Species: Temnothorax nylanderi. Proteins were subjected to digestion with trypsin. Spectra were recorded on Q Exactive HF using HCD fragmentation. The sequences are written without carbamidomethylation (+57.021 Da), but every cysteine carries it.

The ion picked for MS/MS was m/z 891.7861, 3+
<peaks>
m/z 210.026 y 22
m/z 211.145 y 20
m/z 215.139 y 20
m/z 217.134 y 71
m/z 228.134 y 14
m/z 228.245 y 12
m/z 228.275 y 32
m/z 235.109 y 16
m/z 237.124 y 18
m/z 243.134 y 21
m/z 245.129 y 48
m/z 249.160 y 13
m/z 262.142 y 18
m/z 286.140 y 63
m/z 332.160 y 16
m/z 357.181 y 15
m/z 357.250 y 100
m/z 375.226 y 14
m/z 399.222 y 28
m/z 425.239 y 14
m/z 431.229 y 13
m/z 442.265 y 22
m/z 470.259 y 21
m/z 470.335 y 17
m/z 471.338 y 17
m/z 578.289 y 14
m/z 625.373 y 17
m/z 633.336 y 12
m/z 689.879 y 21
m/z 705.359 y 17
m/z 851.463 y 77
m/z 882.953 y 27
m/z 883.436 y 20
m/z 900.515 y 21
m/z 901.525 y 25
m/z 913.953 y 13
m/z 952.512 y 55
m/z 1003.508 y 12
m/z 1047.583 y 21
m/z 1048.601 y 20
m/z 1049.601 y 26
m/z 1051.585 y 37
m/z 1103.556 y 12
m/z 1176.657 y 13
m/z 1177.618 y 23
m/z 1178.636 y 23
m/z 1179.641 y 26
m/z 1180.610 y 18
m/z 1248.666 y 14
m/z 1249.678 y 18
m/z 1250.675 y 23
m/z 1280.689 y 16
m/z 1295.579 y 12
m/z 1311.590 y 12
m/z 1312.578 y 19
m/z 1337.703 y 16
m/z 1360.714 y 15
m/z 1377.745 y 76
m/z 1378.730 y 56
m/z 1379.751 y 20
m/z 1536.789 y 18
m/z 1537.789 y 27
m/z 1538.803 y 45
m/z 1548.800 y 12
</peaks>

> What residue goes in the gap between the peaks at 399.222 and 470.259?
The separation is 71.037, consistent with alanine (A) at residue mass 71.037.

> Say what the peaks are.
262.14 [y2 +DK], 375.23 [y3 +I], 625.37 [y5 +HI], 851.46 [y7 +PE], 952.51 [y8 +T], 1051.59 [y9 +V], 1179.64 [y10 +Q], 1280.69 [y11 +T], 1377.75 [y12 +P], 1548.80 [y14 +GN], 913.95 [y16(2+) +YD], 286.14 [b3 +GVE], 399.22 [b4 +L], 470.26 [b5 +A], 633.34 [b6 +Y], 1360.71 [y12-NH3], 442.27 [a5], 705.36 [internal PEHIID]

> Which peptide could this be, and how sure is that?
1. GVELAYLTYDGNPTQVTPEHIIDK: 0.99

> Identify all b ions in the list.
b3, b4, b5 and b6.

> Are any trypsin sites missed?
There are none.

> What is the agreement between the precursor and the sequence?
We calculate m/z 891.7851, so the error is +1.2 ppm.